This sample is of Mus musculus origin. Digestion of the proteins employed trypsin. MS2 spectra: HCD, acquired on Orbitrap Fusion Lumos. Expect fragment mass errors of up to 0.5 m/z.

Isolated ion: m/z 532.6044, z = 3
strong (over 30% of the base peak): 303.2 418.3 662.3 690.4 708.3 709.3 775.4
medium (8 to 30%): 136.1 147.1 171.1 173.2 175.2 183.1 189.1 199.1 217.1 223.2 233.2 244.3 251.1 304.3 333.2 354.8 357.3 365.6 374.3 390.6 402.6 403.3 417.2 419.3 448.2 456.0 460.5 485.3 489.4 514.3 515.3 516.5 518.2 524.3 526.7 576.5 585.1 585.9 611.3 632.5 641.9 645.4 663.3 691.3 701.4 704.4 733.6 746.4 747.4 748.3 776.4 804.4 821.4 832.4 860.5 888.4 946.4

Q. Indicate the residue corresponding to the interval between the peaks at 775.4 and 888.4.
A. Observed 113.0, residue mass 113.1, matched to leucine or isoleucine (L/I).

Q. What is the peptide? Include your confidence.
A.
1. NRYNNILPYDASR (almost certain)

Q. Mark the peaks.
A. 708.3 (y6), 662.3 (b5), 775.4 (b6), 709.3 (y6 13C), 136.1 (Y immonium), 175.2 (y1), 526.7 (prec-H2O+++), 333.2 (y3), 354.8 (y6++), 821.4 (y7), 776.4 (b6 13C), 632.5 (b10++), 611.3 (y5), 448.2 (y4), 888.4 (b7)

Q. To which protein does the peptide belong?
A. Receptor-type tyrosine-protein phosphatase beta (Ptprb, B2RU80), residues 1732 to 1744.